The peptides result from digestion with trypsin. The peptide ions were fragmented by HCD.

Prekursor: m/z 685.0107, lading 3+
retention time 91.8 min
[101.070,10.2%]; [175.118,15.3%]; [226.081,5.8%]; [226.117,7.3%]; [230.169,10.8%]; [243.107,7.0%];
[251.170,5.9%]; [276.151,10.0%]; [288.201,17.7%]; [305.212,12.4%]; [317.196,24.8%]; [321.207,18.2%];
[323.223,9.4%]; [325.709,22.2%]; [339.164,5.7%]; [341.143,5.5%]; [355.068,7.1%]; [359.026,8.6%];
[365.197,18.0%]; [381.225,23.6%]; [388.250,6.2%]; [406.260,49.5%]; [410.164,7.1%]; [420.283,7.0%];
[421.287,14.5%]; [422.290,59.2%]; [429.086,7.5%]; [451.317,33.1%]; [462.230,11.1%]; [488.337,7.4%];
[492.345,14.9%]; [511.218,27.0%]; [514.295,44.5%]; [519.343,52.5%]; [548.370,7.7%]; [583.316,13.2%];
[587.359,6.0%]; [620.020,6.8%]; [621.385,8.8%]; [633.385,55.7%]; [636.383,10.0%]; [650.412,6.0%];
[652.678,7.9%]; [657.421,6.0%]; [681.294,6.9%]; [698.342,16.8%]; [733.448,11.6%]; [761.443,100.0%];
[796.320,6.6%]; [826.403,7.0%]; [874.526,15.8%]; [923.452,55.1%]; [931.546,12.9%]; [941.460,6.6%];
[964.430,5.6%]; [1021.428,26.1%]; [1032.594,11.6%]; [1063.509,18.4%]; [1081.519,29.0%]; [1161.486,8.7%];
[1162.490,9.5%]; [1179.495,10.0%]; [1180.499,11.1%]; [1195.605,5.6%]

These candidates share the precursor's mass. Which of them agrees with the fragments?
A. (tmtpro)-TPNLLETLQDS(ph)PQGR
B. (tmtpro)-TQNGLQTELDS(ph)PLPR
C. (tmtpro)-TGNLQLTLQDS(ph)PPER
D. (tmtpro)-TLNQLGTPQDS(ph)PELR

Choose D, (tmtpro)-TLNQLGTPQDS(ph)PELR.

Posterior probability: 0.99
Peak labels:
imm(Q)	101.070
y1	175.118
internal-PQ	226.117
internal-NQ	243.107
y2	288.201
tag ion	305.212
internal-PQD	341.143
b1	406.260
y8-H3PO4^2	462.230
y8^2	511.218
y4	514.295
b2	519.343
y5-H3PO4	583.316
b3	633.385
y5	681.294
y6-H3PO4	698.342
a4	733.448
b4	761.443
y6	796.320
y7-H3PO4	826.403
b5	874.526
y8-H3PO4	923.452
b6	931.546
y8	1021.428
b7	1032.594
y10-H3PO4	1081.519
y10-H2O	1161.486
y10-H2O isotope	1162.490
y10	1179.495
y10 isotope	1180.499